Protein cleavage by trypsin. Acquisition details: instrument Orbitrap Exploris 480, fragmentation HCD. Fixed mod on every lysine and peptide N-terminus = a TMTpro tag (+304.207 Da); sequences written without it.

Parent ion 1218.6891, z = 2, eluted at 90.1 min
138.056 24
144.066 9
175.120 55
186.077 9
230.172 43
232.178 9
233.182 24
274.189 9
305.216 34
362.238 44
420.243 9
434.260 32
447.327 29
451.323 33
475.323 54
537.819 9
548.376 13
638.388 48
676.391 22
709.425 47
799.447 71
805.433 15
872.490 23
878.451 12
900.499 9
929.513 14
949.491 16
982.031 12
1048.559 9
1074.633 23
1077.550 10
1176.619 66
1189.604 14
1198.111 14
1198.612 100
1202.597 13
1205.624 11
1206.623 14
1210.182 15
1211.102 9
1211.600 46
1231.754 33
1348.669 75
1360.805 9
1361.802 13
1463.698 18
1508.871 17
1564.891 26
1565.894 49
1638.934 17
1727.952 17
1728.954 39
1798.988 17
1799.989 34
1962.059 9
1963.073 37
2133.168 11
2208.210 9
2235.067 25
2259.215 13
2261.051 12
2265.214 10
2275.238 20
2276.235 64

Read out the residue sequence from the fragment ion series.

The precursor ion at m/z 1218.6891 carries charge 2+, so its neutral mass is 2435.364 Da.

Starting from water plus a proton (19.018), the y series reads from the C-terminus:
y1 175.120: +156.102 = R
y? 799.447: +624.327 = a gap, left open
y? 1231.754: +432.307 = K(+304.21)
y? 1360.805: +129.051 = E
y? 1564.891: +204.086 = a gap, perhaps F + G
y? 1727.952: +163.061 = Y
y? 1798.988: +71.036 = A
y? 1962.059: +163.071 = Y
What is left from the last y ion to MH+: 474.31 = a gap, perhaps A + V, or G + L/I, after taking off the terminal +304.21

b series | from N-terminus | start H+ (1.007):
b1 362.238: +361.231 = G with the terminal +304.21
b2 475.323: +113.085 = L/I
b3 638.388: +163.065 = Y
b4 709.425: +71.037 = A
b5 872.490: +163.065 = Y
b6 929.513: +57.023 = G
b8 1205.624: +276.111 = a gap, perhaps E + F

b 929.513 plus y 1360.805 differs from the neutral mass plus two protons by 147.06 = F

The steps fix GLYAYGFEK[gap 624.327]R, where a mass stands for residues that they leave open. Mass does not tell L from I, so L stands for either.

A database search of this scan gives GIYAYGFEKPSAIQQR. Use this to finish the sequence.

Gap 624.327 -> PSAIQQ (624.323)
The peptide's calculated mass is 2435.346 Da.

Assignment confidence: 0.99
Ions assigned:
y7	799.447
y1	175.120
b2	475.323
y11+i	1565.894
b3	638.388
b4	709.425
b1	362.238
intact tag	305.216
y13+i	1799.989
y8	1231.754
a2	447.327
y11	1564.891
b5	872.490
y12	1727.952
y13	1798.988
precursor-NH3²⁺	1210.182
b8+i	1206.623
b6	929.513
y9+i	1361.802
b8	1205.624
y14	1962.059
y9	1360.805